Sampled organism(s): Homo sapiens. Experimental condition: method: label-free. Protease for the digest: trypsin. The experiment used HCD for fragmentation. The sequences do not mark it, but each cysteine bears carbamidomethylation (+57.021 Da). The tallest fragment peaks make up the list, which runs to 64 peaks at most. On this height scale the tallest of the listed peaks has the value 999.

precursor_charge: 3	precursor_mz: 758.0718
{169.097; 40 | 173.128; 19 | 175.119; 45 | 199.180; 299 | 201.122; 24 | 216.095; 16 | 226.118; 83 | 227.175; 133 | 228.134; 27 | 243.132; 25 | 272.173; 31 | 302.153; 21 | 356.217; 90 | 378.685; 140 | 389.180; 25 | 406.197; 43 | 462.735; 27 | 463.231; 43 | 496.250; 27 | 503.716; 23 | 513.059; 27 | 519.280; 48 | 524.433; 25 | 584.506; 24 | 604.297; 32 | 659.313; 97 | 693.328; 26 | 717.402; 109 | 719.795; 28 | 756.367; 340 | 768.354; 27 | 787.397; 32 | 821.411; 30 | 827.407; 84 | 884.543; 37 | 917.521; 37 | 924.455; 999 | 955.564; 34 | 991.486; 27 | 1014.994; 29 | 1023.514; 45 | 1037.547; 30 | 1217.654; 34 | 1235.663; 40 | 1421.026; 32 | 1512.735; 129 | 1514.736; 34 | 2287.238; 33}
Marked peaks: 169.097: internal-PA, 173.128: internal-SL-CO, 175.119: y1, 199.180: a2, 201.122: internal-SL, 226.118: internal-PQ, 227.175: b2, 243.132: internal-LE, 356.217: b3, 378.685: y6++, 389.180: internal-PQY, 406.197: internal-LEY, 462.735: y8++, 519.280: b4, 659.313: y5, 756.367: y6, 827.407: y7, 924.455: y8, 1014.994: y17-NH3++, 1023.514: y17++, 1037.547: y9, 1217.654: b10-H2O, 1235.663: b10, 1512.735: y13
Interpretation: LLEYLKPQYSLPAPSYFSR
Confidence: secure, 98%
Formula: C109H162N24O29
Mass error: -0.2 ppm
Explained intensity: 79%
Cleavages seen: 10 of 18